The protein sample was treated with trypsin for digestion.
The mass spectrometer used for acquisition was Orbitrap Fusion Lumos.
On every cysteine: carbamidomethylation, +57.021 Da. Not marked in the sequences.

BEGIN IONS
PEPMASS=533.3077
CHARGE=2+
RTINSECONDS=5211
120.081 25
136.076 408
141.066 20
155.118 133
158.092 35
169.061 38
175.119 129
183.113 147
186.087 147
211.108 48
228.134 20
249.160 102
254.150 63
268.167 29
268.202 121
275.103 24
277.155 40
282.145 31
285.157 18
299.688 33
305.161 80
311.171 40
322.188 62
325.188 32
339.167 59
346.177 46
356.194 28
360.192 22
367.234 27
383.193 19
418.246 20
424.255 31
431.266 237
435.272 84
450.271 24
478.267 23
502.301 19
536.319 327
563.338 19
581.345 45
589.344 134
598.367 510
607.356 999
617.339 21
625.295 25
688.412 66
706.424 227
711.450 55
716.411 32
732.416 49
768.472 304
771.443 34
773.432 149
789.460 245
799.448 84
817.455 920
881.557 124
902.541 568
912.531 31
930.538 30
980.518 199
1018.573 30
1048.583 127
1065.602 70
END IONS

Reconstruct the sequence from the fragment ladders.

A precursor at m/z 533.3077 with charge 2+ means a neutral mass of 1064.601 Da.

y ladder from the C-terminus, baseline water + proton = 19.018:
y1 175.119: +156.101 = R
y2 322.188: +147.069 = F
y3 435.272: +113.084 = L/I
y4 536.319: +101.047 = T
y5 607.356: +71.037 = A
y6 706.424: +99.068 = V
y7 789.460: +83.036 = T(-18.01)
y8 902.541: +113.081 = L/I
How far from the last y ion to MH+? 163.07 = Y

b ladder, starting at 1.007 for a proton, read from the N-terminus:
b2 277.155: +276.148 = a gap, perhaps L/I + Y
b3 360.192: +83.037 = T(-18.01)

Matched to YLT[-18.0106]VATIFR, 1064.602 Da calc. Telling L from I takes more than these masses.

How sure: highly likely, 90%
Annotated peaks:
| m/z | ion |
|---|---|
| 175.119 | y1 |
| 322.188 | y2 |
| 435.272 | y3 |
| 536.319 | y4 |
| 607.356 | y5 |
| 706.424 | y6 |
| 789.460 | y7 |
| 902.541 | y8 |
| 277.155 | b2 |
| 360.192 | b3 |
| 158.092 | y1-17 |
| 305.161 | y2-17 |
| 418.246 | y3-17 |
| 589.344 | y5-18 |
| 688.412 | y6-18 |
| 249.160 | a2 |
| 155.118 | int T[-18.0106]V-28 |
| 183.113 | int T[-18.0106]V |
| 254.150 | int T[-18.0106]VA |
| 367.234 | int LT[-18.0106]VA |
| 120.081 | imm(F) |
| 136.076 | imm(Y) |